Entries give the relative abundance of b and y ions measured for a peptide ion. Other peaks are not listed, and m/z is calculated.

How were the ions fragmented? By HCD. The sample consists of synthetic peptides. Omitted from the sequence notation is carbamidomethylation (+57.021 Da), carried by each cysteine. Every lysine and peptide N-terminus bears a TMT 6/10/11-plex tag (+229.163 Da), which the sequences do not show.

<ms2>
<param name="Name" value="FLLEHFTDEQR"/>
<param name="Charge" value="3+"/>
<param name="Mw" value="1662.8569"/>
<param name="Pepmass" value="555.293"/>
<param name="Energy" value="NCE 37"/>
<mz_values>175.119 303.178 377.239 432.220 435.258 466.715 490.323 508.792 547.247 603.407 616.829 648.295 681.351 732.449 795.363 869.508 932.422 1061.465</mz_values>
<intensity_values>210 260 210 230 420 100 410 30 120 420 70 529 40 999 639 50 100 30</intensity_values>
<ann>"y1" "y2" "b1" "y3" "b5(2+)" "y7(2+)" "b2" "b6(2+)" "y4" "b3" "b8(2+)" "y5" "b9(2+)" "b4" "y6" "b5" "y7" "y8"</ann>
</ms2>

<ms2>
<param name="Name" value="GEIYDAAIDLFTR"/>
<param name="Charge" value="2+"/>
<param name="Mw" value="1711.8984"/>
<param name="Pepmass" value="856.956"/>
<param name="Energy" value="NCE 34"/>
<mz_values>175.119 276.167 287.192 416.234 423.235 529.318 536.319 651.346 692.382 764.430 807.409 835.467 878.446 906.504 949.483 1021.531 1062.567 1177.594 1184.595 1290.678 1297.679 1426.721 1437.746</mz_values>
<intensity_values>230 40 90 380 40 210 999 70 110 20 659 130 190 569 270 80 70 549 150 100 120 40 20</intensity_values>
<ann>"y1" "y2" "b1" "b2" "y3" "b3" "y4" "y5" "b4" "y6" "b5" "y7" "b6" "y8" "b7" "y9" "b8" "b9" "y10" "b10" "y11" "y12" "b11"</ann>
</ms2>

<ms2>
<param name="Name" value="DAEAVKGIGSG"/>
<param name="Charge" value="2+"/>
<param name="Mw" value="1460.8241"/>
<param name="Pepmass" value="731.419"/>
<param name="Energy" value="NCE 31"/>
<mz_values>345.197 416.234 536.824 545.277 565.335 616.314 621.877 650.387 693.903 715.382 747.456 846.525 917.562 1046.604 1117.641</mz_values>
<intensity_values>310 110 529 240 280 140 999 330 360 250 240 100 170 90 150</intensity_values>
<ann>"b1" "b2" "b6(2+)" "b3" "b7(2+)" "b4" "b8(2+)" "b9(2+)" "b10(2+)" "b5" "y6" "y7" "y8" "y9" "y10"</ann>
</ms2>

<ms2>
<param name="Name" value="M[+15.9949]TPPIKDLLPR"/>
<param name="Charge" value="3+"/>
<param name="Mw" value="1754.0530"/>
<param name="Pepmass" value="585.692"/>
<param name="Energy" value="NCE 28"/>
<mz_values>175.119 272.172 377.206 385.256 478.253 485.816 498.340 571.854 590.884 613.367 629.367 639.411 685.910 689.935 742.452 790.978</mz_values>
<intensity_values>130 150 90 30 80 20 999 50 70 30 859 549 110 150 140 20</intensity_values>
<ann>"y1" "y2" "b1" "y3" "b2" "y6(2+)" "y4" "b6(2+)" "y8(2+)" "y5" "b7(2+)" "y9(2+)" "b8(2+)" "y10(2+)" "b9(2+)" "b10(2+)"</ann>
</ms2>

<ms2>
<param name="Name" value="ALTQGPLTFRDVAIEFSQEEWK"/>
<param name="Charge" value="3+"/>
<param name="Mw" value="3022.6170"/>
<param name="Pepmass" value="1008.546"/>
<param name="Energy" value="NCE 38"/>
<mz_values>301.207 376.276 414.291 515.339 562.355 643.398 657.890 691.398 700.419 715.404 764.938 800.456 820.440 856.998 910.556 921.520 948.499 995.054 1011.604 1035.531 1038.570 1102.599 1162.610 1167.121 1182.599 1191.121 1231.642 1255.150 1305.674 1311.642 1362.216 1424.726 1429.800 1495.763</mz_values>
<intensity_values>889 999 579 400 819 410 120 450 400 420 70 270 210 160 190 320 160 60 150 230 80 90 90 130 200 130 160 50 100 140 130 100 60 70</intensity_values>
<ann>"b1" "y1" "b2" "b3" "y2" "b4" "b10(2+)" "y3" "b5" "b11(2+)" "b12(2+)" "b13(2+)" "y4" "b14(2+)" "b7" "b15(2+)" "y5" "b16(2+)" "b8" "y6" "b17(2+)" "b18(2+)" "y17(2+)" "b19(2+)" "y7" "y18(2+)" "b20(2+)" "y19(2+)" "y20(2+)" "y8" "y21(2+)" "y9" "b11" "y10"</ann>
</ms2>

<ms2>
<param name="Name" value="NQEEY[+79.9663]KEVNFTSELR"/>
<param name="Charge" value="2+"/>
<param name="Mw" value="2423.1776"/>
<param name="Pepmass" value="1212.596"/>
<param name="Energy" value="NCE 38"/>
<mz_values>175.119 288.203 344.213 417.246 472.272 504.278 601.314 605.325 730.357 752.394 779.881 836.903 847.921 866.437 965.505 1094.548 1125.540 1451.806</mz_values>
<intensity_values>919 999 809 140 420 250 490 230 619 270 110 170 110 380 410 370 100 170</intensity_values>
<ann>"y1" "y2" "b1" "y3" "b2" "y4" "b3" "y5" "b4" "y6" "b8(2+)" "b9(2+)" "y11(2+)" "y7" "y8" "y9" "b14(2+)" "y10"</ann>
</ms2>